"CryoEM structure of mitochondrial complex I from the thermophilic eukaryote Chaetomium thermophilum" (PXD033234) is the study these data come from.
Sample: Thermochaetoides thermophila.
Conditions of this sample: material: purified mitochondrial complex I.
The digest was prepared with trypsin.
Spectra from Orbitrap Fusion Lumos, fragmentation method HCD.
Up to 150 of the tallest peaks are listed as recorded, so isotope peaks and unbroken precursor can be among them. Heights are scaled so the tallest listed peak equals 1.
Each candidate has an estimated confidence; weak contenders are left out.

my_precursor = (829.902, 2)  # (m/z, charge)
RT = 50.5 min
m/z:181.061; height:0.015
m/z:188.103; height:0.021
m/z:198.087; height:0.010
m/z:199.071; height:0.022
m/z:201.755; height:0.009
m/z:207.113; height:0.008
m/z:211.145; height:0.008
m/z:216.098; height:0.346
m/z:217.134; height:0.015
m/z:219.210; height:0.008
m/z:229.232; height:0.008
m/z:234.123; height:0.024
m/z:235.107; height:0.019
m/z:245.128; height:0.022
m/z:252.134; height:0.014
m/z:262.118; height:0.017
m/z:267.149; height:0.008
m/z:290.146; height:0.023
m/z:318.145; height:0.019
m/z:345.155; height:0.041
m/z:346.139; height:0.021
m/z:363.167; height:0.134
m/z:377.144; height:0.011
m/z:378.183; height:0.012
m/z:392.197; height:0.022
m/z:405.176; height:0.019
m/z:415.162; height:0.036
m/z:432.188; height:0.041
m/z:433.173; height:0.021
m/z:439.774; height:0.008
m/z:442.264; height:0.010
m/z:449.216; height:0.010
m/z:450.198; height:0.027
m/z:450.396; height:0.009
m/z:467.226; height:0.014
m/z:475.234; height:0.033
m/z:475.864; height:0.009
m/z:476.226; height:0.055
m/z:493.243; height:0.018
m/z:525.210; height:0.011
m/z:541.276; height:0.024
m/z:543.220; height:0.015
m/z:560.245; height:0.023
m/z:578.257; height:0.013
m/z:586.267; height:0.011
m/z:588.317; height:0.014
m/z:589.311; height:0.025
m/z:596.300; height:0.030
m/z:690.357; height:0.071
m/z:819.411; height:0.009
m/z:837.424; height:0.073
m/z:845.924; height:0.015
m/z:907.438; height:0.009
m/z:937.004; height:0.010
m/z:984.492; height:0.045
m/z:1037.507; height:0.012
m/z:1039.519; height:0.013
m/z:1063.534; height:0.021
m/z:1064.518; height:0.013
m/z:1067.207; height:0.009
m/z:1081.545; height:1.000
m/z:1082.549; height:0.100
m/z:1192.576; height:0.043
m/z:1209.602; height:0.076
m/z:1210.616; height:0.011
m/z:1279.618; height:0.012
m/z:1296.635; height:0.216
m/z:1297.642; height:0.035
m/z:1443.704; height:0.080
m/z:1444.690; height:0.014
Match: TNFSQPFFTIWDR
Posterior probability: 0.99
Molecular formula: C79H107N19O21
Intensity explained: 88%
Precursor neutral mass: 1657.789 Da
Order taken from the database: T1-N2, D12-R13
Interpreted peaks:
mz,ion
188.103,a2+
198.087,b2-H2O+
199.071,b2-NH3+
207.113,int. FS-CO
216.098,b2+
217.134,int. PF-CO
234.123,int. NF-CO
235.107,int. FS
245.128,int. PF
262.118,int. NF
290.146,y2+
345.155,b3-H2O+
346.139,b3-NH3+
363.167,b3+
392.197,int. PFF
432.188,b4-H2O+
433.173,b4-NH3+
450.198,b4+
476.226,y3+
493.243,int. PFFT
541.276,y8++
560.245,b5-H2O+
578.257,b5+
589.311,y4+
596.300,y9-H2O++
690.357,y5+
819.411,y6-H2O+
837.424,y6+
984.492,y7+
1063.534,y8-H2O+
1064.518,y8-NH3+
1081.545,y8+
1082.549,y8+ iso1
1192.576,y9-NH3+
1209.602,y9+
1210.616,y9+ iso1
1279.618,y10-NH3+
1296.635,y10+
1297.642,y10+ iso1
1443.704,y11+